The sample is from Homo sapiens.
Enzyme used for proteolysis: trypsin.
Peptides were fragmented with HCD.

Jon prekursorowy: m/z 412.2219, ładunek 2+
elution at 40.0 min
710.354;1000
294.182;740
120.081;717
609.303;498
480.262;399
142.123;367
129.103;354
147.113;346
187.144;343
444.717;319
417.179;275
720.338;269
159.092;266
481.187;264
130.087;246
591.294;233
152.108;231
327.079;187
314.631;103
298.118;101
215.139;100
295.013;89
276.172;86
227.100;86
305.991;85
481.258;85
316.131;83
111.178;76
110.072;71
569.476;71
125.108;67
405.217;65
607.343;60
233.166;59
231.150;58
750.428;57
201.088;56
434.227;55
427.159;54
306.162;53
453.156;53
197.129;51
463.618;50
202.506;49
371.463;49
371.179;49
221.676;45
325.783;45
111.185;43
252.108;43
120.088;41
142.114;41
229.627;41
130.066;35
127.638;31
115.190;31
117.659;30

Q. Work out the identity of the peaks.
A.
mz,ion
120.081,F immonium
129.103,y1-H2O
130.087,y1-NH3
147.113,y1
159.092,W immonium
187.144,a2
197.129,b2-H2O
215.139,b2
276.172,y2-H2O
294.182,y2
298.118,internal-EW-H2O
316.131,internal-EW
417.179,internal-TEW
480.262,y3
591.294,y4-H2O
609.303,y4
710.354,y5

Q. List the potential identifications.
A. LTEWFK
How sure: very high
Other possibilities: none

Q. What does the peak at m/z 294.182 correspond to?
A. What appears at m/z 294.182 is y2, namely the last 2 residues (FK), charge 1+.

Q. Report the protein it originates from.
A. Stalled ribosome sensor GCN1 (GCN1, Q92616), residues 425 to 430.